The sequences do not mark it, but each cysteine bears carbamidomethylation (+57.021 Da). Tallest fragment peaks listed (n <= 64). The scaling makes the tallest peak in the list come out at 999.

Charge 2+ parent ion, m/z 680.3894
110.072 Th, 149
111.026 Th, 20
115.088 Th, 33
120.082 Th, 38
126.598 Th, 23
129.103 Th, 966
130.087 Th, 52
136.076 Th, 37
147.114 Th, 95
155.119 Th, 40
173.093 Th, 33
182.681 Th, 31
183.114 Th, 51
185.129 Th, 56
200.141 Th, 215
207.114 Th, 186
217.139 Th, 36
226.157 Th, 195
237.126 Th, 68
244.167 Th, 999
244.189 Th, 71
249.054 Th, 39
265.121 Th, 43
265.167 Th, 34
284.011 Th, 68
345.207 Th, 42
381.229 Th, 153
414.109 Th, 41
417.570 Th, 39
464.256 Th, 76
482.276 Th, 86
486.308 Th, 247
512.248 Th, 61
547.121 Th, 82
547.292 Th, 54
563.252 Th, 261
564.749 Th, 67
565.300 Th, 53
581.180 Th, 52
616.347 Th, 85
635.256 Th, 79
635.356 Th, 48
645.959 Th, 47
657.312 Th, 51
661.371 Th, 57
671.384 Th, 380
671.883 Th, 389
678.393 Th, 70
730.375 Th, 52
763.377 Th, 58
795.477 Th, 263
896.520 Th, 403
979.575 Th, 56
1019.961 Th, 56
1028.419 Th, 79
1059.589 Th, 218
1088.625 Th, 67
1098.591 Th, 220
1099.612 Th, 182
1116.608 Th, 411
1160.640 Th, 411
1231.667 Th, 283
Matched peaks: y1+ (147.114); y2+ (244.167); y3+ (381.229); y4+ (482.276); y7+ (795.477); y8+ (896.520); y9+ (1059.589); y10+ (1160.640); y11+ (1231.667); y11++ (616.347); b2+ (200.141); b4+ (464.256); b5+ (565.300); b6+ (678.393); b10+ (1116.608); y1-H2O+ (129.103); y1-NH3+ (130.087); y2-H2O+ (226.157); b2-NH3+ (183.114); b5-H2O+ (547.292); b6-NH3+ (661.371); b10-H2O+ (1098.591); precursor-H2O++ (671.384); precursor-NH3++ (671.883); internal-AT (173.093); internal-TY-CO (237.126); internal-TY (265.121); H immonium (110.072); Y immonium (136.076)
ID: KATYTISITHPK
Conf.: 99%
Close rivals: none close
Mods: none
Chemical formula: C62H102N16O18
Calculated monoisotopic mass: 1358.7558 Da
Share of listed intensity explained: 74%
Protein: Glutamyl aminopeptidase (ENPEP, Q07075)
Position in protein: 240-251
Precursor neutral mass: 1358.764 Da
Order not fixed by the main ion series: S7-I8

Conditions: The origin of the sample is Homo sapiens. Digestion: trypsin. The method of fragmentation was HCD.